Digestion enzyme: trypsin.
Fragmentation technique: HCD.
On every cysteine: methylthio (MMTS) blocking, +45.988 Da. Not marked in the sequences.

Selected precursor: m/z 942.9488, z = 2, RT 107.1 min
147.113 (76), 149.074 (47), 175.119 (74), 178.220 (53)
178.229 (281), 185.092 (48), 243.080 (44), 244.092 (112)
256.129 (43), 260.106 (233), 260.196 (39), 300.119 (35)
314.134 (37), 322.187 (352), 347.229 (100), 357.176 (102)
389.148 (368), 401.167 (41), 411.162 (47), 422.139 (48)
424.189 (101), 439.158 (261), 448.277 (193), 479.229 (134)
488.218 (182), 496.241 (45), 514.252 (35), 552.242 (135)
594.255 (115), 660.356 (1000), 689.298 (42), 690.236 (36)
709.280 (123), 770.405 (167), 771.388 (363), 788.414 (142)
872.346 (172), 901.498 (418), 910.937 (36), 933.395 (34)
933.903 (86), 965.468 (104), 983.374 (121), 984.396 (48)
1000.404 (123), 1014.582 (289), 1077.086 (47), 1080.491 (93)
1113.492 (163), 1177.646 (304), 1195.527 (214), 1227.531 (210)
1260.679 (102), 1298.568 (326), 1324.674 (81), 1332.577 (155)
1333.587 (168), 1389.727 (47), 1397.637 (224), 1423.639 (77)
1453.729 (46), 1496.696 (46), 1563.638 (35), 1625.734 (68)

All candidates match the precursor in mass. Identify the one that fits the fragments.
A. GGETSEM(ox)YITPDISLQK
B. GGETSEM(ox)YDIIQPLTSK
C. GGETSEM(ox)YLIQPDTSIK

GGETSEM(ox)YLIQPDTSIK, choice C. Matched b and y fragment ions: 8 for A, 7 for B and 13 for C.

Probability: 0.99
Peak annotations:
147.113 y1+
244.092 b3+
260.196 y2+
314.134 internal PDT
347.229 y3+
401.167 internal PDTS
424.189 internal M(ox)YL
448.277 y4+
514.252 internal PDTSI
660.356 y6+
690.236 b7-H2O+
770.405 y7-H2O+
771.388 y7-NH3+
788.414 y7+
901.498 y8+
984.396 b9+
1014.582 y9+
1177.646 y10+
1260.679 y11-CH4SO+
1324.674 y11+
1389.727 y12-CH4SO+
1453.729 y12+